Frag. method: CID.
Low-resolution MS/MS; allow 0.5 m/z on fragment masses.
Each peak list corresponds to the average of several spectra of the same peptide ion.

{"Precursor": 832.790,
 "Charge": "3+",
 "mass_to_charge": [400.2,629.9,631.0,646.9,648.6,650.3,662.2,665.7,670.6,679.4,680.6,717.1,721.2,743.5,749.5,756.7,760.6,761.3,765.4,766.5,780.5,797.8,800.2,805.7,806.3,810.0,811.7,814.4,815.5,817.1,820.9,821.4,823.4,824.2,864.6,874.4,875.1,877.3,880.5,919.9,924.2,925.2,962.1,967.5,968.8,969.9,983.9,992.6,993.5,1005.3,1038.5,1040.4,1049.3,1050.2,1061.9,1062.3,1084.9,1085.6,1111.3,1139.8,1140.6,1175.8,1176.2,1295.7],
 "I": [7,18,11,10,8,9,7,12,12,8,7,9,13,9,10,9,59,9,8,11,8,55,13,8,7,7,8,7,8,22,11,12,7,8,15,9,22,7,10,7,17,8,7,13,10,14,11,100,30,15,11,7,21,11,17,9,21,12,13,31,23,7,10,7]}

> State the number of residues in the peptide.
The peptide is 24 residues long.

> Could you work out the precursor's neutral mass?
By the relation M = (m/z − 1.00728) × 3, M is 2495.348 Da.

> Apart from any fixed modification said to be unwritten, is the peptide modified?
The answer is no.

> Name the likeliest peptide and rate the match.
SIQAIHVDLSHGVTASHLAAIVEK
Chance of being right: 99%

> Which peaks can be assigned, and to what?
743.5 = y7 | 880.5 = y8 | 967.5 = y9 | 1038.5 = y10 | 1139.8 = y11 | 1295.7 = y13 | 648.6 = y13(2+) | 717.1 = y14(2+) | 760.6 = y15(2+) | 817.1 = y16(2+) | 874.4 = y17(2+) | 924.2 = y18(2+) | 992.6 = y19(2+) | 662.2 = y19(3+) | 1049.3 = y20(2+) | 1084.9 = y21(2+) | 400.2 = b4 | 650.3 = b6 | 749.5 = b7 | 864.6 = b8 | 629.9 = b12(2+) | 679.4 = b13(2+) | 765.4 = b15(2+) | 877.3 = b17(2+) | 969.9 = b19(2+) | 646.9 = b19(3+) | 1005.3 = b20(2+) | 1061.9 = b21(2+) | 1111.3 = b22(2+) | 1175.8 = b23(2+) | 670.6 = b20(3+) or b13-18(2+)

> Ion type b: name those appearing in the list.
b4, b6, b7, b8, b12, b13, b15, b17, b19, b20, b21, b22 and b23.

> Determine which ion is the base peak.
m/z 992.6 is identified as y19(2+), representing the last 19 residues (HVDLSHGVTASHLAAIVEK), charge 2+.

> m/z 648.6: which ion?
m/z 648.6 is due to y13(2+), that is, the last 13 residues (GVTASHLAAIVEK), charge 2+.